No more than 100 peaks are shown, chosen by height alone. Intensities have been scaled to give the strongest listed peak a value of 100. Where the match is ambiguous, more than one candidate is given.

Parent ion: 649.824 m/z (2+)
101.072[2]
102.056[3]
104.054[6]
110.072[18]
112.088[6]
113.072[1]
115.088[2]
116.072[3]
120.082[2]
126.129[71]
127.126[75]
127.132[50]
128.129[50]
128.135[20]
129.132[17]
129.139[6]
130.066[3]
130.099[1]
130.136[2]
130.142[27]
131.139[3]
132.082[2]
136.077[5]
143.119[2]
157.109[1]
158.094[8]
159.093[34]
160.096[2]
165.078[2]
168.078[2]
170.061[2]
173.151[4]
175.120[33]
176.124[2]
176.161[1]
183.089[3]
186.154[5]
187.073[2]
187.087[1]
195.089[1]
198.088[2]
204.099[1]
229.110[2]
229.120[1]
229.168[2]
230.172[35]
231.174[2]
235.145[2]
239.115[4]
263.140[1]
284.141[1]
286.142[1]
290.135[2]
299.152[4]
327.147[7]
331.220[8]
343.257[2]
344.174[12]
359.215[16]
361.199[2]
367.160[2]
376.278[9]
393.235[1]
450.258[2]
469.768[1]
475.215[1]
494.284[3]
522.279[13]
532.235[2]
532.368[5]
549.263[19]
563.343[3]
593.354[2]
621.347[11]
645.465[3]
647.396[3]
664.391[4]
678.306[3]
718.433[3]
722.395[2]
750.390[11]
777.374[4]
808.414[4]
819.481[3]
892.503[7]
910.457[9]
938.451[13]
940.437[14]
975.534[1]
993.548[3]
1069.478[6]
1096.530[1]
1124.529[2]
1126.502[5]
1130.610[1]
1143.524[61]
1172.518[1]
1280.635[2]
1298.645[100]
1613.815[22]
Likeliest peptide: [TMT6plex]-EYVEGMWR 0.99
Modified residues: a TMT 6/10/11-plex tag on the N-terminus; Formula: C56[13C]4H88N13[15N]O16S; Share of listed intensity explained: 74%; Species: Cupriavidus necator; Precursor neutral mass: 1297.633 Da; Order taken from the database: G5-M6
Marked peaks:
1298.645	p
127.126	tag reporter
126.129	tag reporter
127.132	tag reporter
128.129	tag reporter
230.172	cleaved tag
159.093	immonium W
175.120	y1
130.142	tag reporter
128.135	tag reporter
549.263	y4
129.132	tag reporter
359.215	b1
940.437	y7
522.279	b2
938.451	b6
344.174	y2-NH3
750.390	b4
621.347	b3
910.457	a6
331.220	a1
158.094	y1-NH3
104.054	immonium M
112.088	immonium R-NH3
129.139	tag reporter
136.077	immonium Y
777.374	y6
494.284	a2
678.306	y5
131.139	tag reporter
102.056	immonium E
593.354	a3
1124.529	b7
361.199	y2
160.096	immonium W M+1
532.235	y4-NH3
176.124	y1 M+1
231.174	cleaved tag M+1
722.395	a4
130.136	tag reporter
475.215	y3-NH3
157.109	y1-H2O
286.142	internal VEG

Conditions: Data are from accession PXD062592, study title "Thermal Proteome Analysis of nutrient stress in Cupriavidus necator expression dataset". Derived from Cupriavidus necator H16. Conditions of this sample: strain: H16; material: cells. Peptides were produced with trypsin as the protease. The instrument was Q Exactive. Where isotope peaks gave a fragment's charge, it was converted to its singly charged m/z.